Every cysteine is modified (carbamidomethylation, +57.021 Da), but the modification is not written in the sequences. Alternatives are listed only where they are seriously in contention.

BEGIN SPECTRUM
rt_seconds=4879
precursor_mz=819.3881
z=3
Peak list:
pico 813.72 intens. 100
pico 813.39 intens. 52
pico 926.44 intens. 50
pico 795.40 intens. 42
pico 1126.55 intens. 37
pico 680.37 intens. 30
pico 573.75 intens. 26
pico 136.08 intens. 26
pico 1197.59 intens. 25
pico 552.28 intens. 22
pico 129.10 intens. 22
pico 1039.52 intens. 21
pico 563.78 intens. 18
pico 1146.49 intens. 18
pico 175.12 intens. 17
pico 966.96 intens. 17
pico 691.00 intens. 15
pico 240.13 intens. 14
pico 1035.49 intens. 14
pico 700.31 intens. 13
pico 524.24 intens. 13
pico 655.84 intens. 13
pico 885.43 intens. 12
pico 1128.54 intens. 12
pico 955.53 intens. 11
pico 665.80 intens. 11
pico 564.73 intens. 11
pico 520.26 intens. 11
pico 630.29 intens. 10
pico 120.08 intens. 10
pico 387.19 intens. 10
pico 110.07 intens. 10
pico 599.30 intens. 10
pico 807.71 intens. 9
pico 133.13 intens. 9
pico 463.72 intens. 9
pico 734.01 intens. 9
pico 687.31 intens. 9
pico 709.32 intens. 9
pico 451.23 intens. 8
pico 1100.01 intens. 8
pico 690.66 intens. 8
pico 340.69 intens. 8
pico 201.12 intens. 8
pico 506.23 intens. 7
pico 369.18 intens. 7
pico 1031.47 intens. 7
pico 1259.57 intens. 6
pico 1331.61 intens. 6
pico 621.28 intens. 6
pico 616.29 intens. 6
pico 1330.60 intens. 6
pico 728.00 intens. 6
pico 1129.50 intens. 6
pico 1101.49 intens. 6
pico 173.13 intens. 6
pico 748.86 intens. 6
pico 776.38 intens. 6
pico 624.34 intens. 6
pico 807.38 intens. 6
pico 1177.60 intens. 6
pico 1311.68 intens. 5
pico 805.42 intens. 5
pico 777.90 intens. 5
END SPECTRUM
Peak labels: 175.12 is y1+, 451.23 is y3+, 552.28 is y4+, 680.37 is y5+, 340.69 is y5++, 795.40 is y6+, 926.44 is y7+, 463.72 is y7++, 1039.52 is y8+, 520.26 is y8++, 1126.55 is y9+, 563.78 is y9++, 1197.59 is y10+, 599.30 is y10++, 655.84 is y11++, 748.86 is y13++, 805.42 is y14++, 885.43 is y15++, 966.96 is y16++, 1035.49 is y17++, 690.66 is y17+++, 1100.01 is y18++, 776.38 is y19+++, 387.19 is b3+, 524.24 is b4+, 687.31 is b5+, 1031.47 is b8+, 1146.49 is b9+, 573.75 is b9++, 1259.57 is b10+, 630.29 is b10++, 1330.60 is b11+, 665.80 is b11++, 709.32 is b12++, 240.13 is b2-H2O+, 369.18 is b3-H2O+, 506.23 is b4-H2O+, 621.28 is b10-H2O++, 700.31 is b12-H2O++, 813.39 is precursor-H2O+++, 813.72 is precursor-NH3+++, 173.13 is SL-CO internal, 201.12 is SL internal, 110.07 is immonium H, 120.08 is immonium F, 136.08 is immonium Y, 691.00 is y17+++ isotope, 1331.61 is b11+ isotope
Peptide matches:
- EKEHYCLADLASLMDKTFER: almost certain
Elemental formula: C106H166N28O35S2 | Share of listed intensity explained: 86% | Bond coverage: 18 of 19 | Taxon: Homo sapiens | Precursor neutral mass: 2455.142 Da | Stretches of unproven order: F18-E19

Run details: Sample: Homo sapiens. Sample conditions: extract: whole proteome; method: triplex SILAC (light/medium/heavy), basic reversed-phase fractionation, Q Exactive; silac mix: light lenalidomide 1 uM, medium lenalidomide 10 uM, heavy DMSO; fraction: 18. Digestion enzyme: trypsin. The data were collected using HCD fragmentation.